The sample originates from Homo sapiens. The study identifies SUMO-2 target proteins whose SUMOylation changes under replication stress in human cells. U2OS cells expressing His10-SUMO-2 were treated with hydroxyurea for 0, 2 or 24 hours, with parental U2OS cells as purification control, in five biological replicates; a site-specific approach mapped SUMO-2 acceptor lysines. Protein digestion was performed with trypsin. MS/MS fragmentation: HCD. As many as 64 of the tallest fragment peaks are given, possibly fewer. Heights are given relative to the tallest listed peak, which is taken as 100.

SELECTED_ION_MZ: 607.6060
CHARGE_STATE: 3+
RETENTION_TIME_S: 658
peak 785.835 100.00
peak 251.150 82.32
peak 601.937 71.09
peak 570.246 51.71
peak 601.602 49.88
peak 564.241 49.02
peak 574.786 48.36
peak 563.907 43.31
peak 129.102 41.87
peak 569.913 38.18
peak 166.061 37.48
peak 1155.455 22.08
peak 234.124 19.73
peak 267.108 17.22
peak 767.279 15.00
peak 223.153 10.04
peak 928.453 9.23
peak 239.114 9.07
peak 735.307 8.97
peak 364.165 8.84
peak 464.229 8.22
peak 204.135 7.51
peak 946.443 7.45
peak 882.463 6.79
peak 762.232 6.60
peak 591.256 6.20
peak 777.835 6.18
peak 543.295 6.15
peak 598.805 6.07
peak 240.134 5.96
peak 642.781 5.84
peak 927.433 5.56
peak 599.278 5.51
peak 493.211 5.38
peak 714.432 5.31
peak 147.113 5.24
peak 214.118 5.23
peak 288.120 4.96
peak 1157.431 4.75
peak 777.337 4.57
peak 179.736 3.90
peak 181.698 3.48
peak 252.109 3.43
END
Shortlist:
- IHTGEKPYQC[Carbamidomethyl]NEC[Carbamidomethyl]GK 60%
- IHTGEKPYQC[Carbamidomethyl]NQ[Deamidated]C[Carbamidomethyl]GK 20%
- IHTGEKPYQC[Carbamidomethyl]N[Deamidated]QC[Carbamidomethyl]GK 10%
Peak assignments for the leading candidate:
147.113: y1
204.135: y2
364.165: y3
493.211: y4
767.279: y6
1155.455: y9
735.307: y12++
785.835: y13++
569.913: y14+++
251.150: b2
129.102: y1-H2O
223.153: a2
601.602: precursor-H2O+++
601.937: precursor-NH3+++
239.114: int(HT)
288.120: int(TGE)
570.246: y14+++ isotope